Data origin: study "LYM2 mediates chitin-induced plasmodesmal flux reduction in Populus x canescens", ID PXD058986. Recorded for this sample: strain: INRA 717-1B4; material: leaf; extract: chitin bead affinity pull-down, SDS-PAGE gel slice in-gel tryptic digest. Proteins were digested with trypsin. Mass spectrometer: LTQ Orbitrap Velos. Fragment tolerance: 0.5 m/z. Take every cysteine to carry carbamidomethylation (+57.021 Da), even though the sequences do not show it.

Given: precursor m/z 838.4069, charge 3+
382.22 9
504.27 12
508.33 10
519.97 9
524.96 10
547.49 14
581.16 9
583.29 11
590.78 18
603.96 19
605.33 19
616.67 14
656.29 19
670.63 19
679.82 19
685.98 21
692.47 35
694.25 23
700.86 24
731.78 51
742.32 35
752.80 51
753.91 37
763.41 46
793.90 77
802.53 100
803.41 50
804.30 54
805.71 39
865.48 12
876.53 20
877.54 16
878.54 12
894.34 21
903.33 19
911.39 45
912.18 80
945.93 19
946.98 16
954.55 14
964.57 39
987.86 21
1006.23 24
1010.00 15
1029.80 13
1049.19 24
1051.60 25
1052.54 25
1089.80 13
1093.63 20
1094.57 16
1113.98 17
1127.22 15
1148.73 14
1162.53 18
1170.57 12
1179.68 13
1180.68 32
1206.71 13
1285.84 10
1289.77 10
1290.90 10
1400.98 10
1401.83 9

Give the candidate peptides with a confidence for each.
HYVQLYAAM(ox)LQQSSNASTSELR
Match probability: 99%

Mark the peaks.
382.22: b3-H2O or y7²⁺ | 504.27: y4 | 547.49: b9²⁺ | 603.96: b10²⁺ | 605.33: y5 | 692.47: y6 | 731.78: b12²⁺ | 763.41: y7 | 877.54: y8 | 878.54: y8 M+1 | 911.39: b16²⁺ | 964.57: y9 | 1051.60: y10 | 1093.63: b9 | 1094.57: b9 M+1 | 1179.68: y11 | 1206.71: b10